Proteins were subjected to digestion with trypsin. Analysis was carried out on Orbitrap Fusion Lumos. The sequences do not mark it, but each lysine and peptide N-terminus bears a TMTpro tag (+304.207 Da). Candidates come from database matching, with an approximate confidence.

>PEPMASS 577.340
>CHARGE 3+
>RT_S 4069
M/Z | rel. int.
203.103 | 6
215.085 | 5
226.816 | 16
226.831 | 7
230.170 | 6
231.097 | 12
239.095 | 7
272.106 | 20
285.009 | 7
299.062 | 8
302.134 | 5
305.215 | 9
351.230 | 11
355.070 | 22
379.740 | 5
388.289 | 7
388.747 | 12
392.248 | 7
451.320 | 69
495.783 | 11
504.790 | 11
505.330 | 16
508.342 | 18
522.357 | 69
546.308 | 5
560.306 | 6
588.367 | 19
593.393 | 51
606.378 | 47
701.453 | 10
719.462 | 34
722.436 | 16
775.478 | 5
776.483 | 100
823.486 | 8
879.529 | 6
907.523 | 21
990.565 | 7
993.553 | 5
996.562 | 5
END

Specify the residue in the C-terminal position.
Lysine, K.

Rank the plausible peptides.
1) SLTLGMTEAAK (confidence 0.99)

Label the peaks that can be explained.
ion	m/z
y1	451.320
y2	522.357
y3	593.393
y4	722.436
y5	823.486
b1	392.248
b2	505.330
b3	606.378
b4	719.462
b5	776.483
b6	907.523
b3-H2O	588.367
b4-H2O	701.453
b7-H2O	990.565
a6	879.529
internal TE-CO	203.103
internal TE	231.097
internal TEA	302.134
cleaved tag	305.215

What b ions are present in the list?
b1, b2, b3, b4, b5 and b6.